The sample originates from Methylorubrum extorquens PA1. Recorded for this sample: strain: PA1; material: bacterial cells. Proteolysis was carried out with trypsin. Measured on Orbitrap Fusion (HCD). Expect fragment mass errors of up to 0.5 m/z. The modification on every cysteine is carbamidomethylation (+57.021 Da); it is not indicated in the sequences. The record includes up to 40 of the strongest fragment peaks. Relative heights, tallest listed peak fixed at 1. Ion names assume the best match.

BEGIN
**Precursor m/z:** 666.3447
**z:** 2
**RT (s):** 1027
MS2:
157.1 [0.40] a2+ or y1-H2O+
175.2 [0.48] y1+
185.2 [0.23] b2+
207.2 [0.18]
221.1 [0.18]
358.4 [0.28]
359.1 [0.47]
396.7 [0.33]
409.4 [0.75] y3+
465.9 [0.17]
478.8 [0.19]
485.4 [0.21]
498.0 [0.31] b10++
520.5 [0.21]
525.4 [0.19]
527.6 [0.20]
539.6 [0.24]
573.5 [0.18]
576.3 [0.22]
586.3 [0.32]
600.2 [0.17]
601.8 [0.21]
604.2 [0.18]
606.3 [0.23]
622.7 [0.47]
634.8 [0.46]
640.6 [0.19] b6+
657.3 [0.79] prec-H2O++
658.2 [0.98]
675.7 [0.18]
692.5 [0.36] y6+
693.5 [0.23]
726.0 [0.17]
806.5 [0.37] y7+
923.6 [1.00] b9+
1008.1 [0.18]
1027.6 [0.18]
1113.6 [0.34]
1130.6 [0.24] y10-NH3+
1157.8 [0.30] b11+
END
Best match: AIANRNPGEAYR (prob. 99%)
Modifications: none
Formula: C56H90N20O18
Cleavages seen: 6 of 11
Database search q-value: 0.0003
Order not fixed by the main ion series: A1-I2, A3-R5, P7-E9